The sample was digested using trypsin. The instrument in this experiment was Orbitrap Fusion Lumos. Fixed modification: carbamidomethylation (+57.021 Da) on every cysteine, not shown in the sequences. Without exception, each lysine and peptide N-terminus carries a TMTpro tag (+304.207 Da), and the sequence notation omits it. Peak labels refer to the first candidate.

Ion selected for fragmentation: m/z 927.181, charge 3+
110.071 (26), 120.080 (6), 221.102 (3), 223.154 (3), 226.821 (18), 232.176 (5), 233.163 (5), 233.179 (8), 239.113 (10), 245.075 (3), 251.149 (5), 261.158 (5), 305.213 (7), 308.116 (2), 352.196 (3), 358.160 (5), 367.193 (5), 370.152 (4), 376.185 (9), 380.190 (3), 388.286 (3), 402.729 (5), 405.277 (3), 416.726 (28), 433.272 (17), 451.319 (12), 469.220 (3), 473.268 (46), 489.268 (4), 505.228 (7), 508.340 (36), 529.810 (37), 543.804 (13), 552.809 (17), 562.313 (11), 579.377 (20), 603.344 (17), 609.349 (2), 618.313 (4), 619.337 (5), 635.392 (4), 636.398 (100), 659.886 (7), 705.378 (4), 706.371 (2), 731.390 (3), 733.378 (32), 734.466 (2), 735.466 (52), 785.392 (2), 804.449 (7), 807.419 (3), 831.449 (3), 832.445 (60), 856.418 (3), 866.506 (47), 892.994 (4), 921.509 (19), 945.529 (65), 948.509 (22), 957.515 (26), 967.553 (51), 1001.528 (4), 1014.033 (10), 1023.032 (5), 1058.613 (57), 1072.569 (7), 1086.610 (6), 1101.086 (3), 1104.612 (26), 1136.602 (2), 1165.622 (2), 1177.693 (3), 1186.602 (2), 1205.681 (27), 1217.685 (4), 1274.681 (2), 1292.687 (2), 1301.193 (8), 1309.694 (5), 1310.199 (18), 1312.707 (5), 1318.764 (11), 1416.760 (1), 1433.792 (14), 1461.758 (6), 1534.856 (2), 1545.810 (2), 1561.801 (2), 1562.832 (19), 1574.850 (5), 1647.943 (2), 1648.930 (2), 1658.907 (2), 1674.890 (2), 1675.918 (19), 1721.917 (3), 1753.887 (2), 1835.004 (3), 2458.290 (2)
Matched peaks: 110.071 Imm-H; 120.080 Imm-F; 221.102 internal HT-H2O; 223.154 internal LH-CO; 233.163 internal LF-CO; 239.113 internal HT; 245.075 internal DE; 251.149 internal LH; 261.158 internal LF; 305.213 tag ion; 352.196 internal LHT; 358.160 internal IDE; 370.152 internal HTM; 376.185 internal FID; 380.190 internal ELH; 405.277 a1; 433.272 b1; 451.319 y1; 469.220 internal HTMV; 489.268 internal LFID; 505.228 internal FIDE; 508.340 y2; 543.804 y8-H2O++; 552.809 y8++; 562.313 b2; 579.377 y3; 609.349 y9++; 619.337 b3; 636.398 y4; 705.378 a4; 731.390 y11++; 733.378 b4; 735.466 y5; 804.449 a5; 832.445 b5; 866.506 y6; 921.509 p-NH3+++; 945.529 b6; 948.509 b14-H2O++; 957.515 b14++; 967.553 y7; 1014.033 b15-H2O++; 1023.032 b15++; 1058.613 b7; 1072.569 b16++; 1086.610 y8-H2O; 1101.086 b17++; 1104.612 y8; 1136.602 b18++; 1165.622 y19-NH3++; 1177.693 a8; 1205.681 b8; 1217.685 y9; 1318.764 b9; 1416.760 b10-NH3; 1433.792 b10; 1461.758 y11; 1545.810 b11-NH3; 1562.832 b11; 1574.850 y12; 1675.918 b12; 1721.917 y13; 1835.004 y14
Matches: {"QEGNVILFIDELHTMVGAGK": 0.99}
Molecular formula: C112[13C]14H205N27[15N]4O36S; Matched intensity: 78%; Bonds covered: 19 of 19